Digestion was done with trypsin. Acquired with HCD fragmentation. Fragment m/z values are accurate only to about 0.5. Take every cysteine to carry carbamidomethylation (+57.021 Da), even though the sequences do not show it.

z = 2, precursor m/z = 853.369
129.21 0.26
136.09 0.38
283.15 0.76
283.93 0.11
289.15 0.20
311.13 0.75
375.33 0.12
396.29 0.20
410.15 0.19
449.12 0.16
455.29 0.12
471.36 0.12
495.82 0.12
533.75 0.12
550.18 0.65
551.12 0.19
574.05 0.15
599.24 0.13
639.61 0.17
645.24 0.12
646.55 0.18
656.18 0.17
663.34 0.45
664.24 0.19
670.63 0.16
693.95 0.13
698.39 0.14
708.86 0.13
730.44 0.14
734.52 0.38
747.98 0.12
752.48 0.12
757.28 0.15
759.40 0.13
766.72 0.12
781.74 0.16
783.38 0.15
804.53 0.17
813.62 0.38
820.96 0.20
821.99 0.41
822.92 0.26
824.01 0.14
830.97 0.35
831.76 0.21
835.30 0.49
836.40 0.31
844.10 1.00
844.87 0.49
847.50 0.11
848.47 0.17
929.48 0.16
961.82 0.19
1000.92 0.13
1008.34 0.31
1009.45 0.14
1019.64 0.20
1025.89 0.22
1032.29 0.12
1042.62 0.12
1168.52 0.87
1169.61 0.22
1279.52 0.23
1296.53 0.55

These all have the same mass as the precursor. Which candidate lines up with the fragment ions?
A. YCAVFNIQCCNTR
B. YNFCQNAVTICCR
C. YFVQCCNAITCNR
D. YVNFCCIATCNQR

C fits best. Matching the b and y ions to the spectrum gives 2 for A, 1 for B, 12 for C and 2 for D.

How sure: 99%
Peaks accounted for:
y2 +NR: 289.15
y3 +C: 449.12
y4 +T: 550.18
y5 +I: 663.34
y6 +A: 734.52
y7 +N: 848.47
y8 +C: 1008.34
y9 +C: 1168.52
y10 +Q: 1296.53
b2 +YF: 311.13
b3 +V: 410.15
b5 +QC: 698.39
y5-H2O: 645.24
y10-NH3: 1279.52
a2: 283.15
prec-H2O(2+): 844.10
y4 13C: 551.12
y5 13C: 664.24
y8 13C: 1009.45
y9 13C: 1169.61